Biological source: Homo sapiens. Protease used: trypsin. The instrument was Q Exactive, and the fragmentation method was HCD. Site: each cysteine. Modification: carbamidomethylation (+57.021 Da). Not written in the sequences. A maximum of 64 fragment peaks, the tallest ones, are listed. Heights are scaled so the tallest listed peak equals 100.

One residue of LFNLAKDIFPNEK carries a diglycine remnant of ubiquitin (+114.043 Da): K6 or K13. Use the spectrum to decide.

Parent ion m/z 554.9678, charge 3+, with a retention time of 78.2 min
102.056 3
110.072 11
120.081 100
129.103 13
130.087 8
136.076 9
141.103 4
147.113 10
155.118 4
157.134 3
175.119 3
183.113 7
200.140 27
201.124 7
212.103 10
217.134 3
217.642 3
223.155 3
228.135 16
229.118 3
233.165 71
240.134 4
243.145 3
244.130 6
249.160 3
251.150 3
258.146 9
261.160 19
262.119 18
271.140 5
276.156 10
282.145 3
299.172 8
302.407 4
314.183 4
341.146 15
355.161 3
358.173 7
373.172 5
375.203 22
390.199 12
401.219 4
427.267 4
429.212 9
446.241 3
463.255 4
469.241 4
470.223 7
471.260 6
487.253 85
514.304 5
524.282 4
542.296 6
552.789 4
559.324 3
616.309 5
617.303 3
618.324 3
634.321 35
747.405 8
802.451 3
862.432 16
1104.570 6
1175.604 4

LFNLAK(+114.04)DIFPNEK, with K6 as the site. Localization to K6 is in line with y4 at 487.253, y5 at 634.321 and y7 at 862.432; localization to K13 is not.

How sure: 99%
Fragment matches:
120.081  immonium F
487.253  y4
233.165  a2
634.321  y5
200.140  internal NL-CO
375.203  b3
261.160  b2
262.119  internal FN
228.135  internal NL
862.432  y7
341.146  internal PNE
129.103  y1-H2O
390.199  y3
212.103  internal PN
147.113  y1
276.156  y2
258.146  y2-H2O
429.212  internal AK(+114.04)D
130.087  y1-NH3
299.172  internal NLA
747.405  y6
358.173  b3-NH3
201.124  internal DI-CO
470.223  y4-NH3
542.296  b5-NH3
244.130  y4^2+
471.260  b4-NH3
1104.570  y8
373.172  y3-NH3
616.309  y5-H2O
552.789  y8^2+
1175.604  y9
314.183  internal AK(+114.04)
427.267  internal LAK(+114.04)
469.241  y4-H2O
446.241  internal FNLA
102.056  immonium E
618.324  internal K(+114.04)DIF
559.324  b5
229.118  internal DI